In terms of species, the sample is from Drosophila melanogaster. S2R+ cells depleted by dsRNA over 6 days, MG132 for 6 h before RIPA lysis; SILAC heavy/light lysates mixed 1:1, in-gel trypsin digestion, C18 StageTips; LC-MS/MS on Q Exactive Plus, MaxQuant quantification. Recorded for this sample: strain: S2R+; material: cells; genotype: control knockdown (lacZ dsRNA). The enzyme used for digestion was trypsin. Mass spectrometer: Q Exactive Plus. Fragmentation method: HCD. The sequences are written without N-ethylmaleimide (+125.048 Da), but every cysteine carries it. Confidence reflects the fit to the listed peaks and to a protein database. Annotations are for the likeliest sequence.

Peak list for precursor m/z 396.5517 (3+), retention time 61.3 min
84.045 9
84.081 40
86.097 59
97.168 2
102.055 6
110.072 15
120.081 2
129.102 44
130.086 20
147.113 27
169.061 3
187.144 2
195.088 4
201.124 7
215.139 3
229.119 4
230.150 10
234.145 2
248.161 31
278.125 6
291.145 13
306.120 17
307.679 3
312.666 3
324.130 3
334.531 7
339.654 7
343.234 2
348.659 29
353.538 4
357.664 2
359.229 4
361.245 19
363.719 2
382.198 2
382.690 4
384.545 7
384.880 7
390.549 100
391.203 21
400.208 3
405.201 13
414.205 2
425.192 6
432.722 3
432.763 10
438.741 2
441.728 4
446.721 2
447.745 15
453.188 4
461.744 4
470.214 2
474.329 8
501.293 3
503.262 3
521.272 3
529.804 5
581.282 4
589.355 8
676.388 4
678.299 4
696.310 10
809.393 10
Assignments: y1 = 147.11 | y2 = 248.16 | y3 = 361.25 | y4 = 474.33 | y5 = 589.36 | y6(2+) = 359.23 | y7(2+) = 432.76 | y8(2+) = 501.29 | y8(3+) = 334.53 | y9(2+) = 529.80 | y9(3+) = 353.54 | b3 = 324.13 | b6(2+) = 357.66 | b7(2+) = 414.21 | b9(2+) = 521.27 | y1-H2O = 129.10 | y1-NH3 = 130.09 | y2-H2O = 230.15 | y3-H2O = 343.23 | b2-H2O = 169.06 | b3-H2O = 306.12 | b4-H2O = 453.19 | b5-H2O = 581.28 | b5-H2O(2+) = 291.15 | b6-H2O = 696.31 | b6-H2O(2+) = 348.66 | b7-H2O = 809.39 | b7-H2O(2+) = 405.20 | b8-H2O(2+) = 461.74 | a1 = 102.06 | prec-H2O(3+) = 390.55 | internal-IT-CO = 187.14 | internal-GH = 195.09 | internal-DI-CO = 201.12 | internal-IT = 215.14 | internal-DI = 229.12 | immonium E-H2O = 84.05 | immonium K-NH3 = 84.08 | immonium L/I = 86.10 | immonium H = 110.07 | immonium F = 120.08
Proposed peptide: EGHFKDIITK (prob. 0.99)
Precursor error: -1.1 ppm | Cleavages seen: 9 of 9 | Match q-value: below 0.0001 | Protein's organism: Drosophila melanogaster | Order not fixed by the main ion series: none